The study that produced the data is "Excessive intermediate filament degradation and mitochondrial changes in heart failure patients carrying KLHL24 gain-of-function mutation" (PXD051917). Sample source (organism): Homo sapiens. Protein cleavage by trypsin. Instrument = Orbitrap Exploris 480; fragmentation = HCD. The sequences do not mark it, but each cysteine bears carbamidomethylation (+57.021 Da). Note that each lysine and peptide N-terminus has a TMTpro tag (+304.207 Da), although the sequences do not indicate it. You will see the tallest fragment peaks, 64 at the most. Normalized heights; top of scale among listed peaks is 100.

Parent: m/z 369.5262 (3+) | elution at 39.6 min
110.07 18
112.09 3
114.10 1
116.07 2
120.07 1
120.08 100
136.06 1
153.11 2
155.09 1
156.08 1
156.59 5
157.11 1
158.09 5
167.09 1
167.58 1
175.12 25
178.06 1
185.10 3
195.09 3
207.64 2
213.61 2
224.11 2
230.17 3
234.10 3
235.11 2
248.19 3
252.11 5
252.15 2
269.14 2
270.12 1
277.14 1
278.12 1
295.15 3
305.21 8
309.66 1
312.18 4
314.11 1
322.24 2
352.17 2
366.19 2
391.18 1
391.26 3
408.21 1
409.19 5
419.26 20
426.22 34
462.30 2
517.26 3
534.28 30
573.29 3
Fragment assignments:
y1	175.12
y2	312.18
y2^2	156.59
y3^2	185.10
y4	426.22
y4^2	213.61
y5	573.29
b1	419.26
b2	534.28
y1-H2O	157.11
y1-NH3	158.09
y2-NH3	295.15
y3-NH3	352.17
y4-H2O	408.21
y4-NH3	409.19
b2-NH3	517.26
a1	391.26
int(GH-CO)	167.09
int(GH)	195.09
int(GGH)	252.11
imm H	110.07
imm R-NH3	112.09
imm F	120.08
intact tag	305.21
Rank 1: NDFGGHR - firm
PTMs: only the fixed ones
Intensity explained: 87%
Bond coverage: 6 of 6
Protein's organism: Homo sapiens
Measured neutral mass: 1105.557 Da